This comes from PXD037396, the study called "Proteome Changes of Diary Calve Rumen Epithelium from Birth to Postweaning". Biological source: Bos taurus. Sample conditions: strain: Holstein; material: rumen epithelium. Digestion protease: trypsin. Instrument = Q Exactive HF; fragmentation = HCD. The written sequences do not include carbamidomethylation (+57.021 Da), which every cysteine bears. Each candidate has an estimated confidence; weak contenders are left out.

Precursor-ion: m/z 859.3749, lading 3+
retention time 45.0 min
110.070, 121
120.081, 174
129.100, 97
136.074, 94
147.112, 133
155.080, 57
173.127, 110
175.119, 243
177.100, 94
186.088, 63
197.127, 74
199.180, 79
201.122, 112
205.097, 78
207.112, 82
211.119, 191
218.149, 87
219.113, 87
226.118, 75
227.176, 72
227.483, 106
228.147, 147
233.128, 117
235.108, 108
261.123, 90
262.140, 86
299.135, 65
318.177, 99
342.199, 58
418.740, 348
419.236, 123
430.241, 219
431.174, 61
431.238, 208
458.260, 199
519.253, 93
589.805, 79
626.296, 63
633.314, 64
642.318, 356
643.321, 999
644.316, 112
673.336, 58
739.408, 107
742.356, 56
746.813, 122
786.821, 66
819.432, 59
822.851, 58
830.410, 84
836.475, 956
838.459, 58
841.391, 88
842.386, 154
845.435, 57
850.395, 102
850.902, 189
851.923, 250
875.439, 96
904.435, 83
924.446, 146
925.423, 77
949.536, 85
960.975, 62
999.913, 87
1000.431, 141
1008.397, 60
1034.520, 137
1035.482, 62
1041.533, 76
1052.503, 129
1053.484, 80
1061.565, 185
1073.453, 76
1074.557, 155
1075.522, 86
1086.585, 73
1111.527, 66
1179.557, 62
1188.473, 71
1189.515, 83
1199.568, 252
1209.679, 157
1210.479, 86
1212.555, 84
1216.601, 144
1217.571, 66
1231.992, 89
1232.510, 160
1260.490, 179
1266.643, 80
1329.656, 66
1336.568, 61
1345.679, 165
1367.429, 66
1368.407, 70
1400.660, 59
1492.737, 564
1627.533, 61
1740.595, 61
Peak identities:
175.119,y1 +R
739.408,y7
836.475,y8 +P
418.740,y8 2+
949.536,y9 +L
1209.679,y11 +PY
999.913,y17 2+
1073.453,y18 2+ +F
1188.473,y20 2+ +DD
1231.992,y21 2+ +S
201.122,b2 +IS
431.174,b4 +DD
1367.429,b11
1627.533,b13 +PY
1740.595,b14 +L
819.432,y8-NH3
173.127,a2
110.070,H immonium
120.081,F immonium
136.074,Y immonium
Suggested sequence: ISDDFGECCCTPYLPGGLHSLR with a sodium ion in place of a proton (+21.982 Da) (unlocalised) 40%